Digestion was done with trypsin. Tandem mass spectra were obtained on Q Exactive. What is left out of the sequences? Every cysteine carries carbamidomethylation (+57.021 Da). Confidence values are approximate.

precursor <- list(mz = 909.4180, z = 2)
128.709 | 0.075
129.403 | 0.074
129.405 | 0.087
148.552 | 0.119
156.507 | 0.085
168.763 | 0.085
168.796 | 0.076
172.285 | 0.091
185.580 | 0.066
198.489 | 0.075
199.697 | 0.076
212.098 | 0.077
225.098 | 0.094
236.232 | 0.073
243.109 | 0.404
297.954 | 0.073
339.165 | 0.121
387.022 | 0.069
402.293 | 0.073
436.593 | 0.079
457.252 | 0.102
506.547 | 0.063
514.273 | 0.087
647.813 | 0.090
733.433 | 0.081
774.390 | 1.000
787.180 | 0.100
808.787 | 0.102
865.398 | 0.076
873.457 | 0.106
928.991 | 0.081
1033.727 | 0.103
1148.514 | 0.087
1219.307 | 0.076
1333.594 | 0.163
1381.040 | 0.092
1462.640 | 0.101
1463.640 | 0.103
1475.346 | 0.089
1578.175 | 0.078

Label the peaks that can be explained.
774.390: y7, 243.109: b2, 1333.594: y12, 339.165: b3-17, 873.457: y8, 1463.640: y13 isotope, 457.252: y4, 1462.640: y13, 225.098: b2-18, 514.273: y5, 1148.514: y10

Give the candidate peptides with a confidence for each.
QNLEGQCDVPYGPANR
Posterior probability: 99%

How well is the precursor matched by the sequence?
m/z (calc) = 909.4154; error = +2.9 ppm.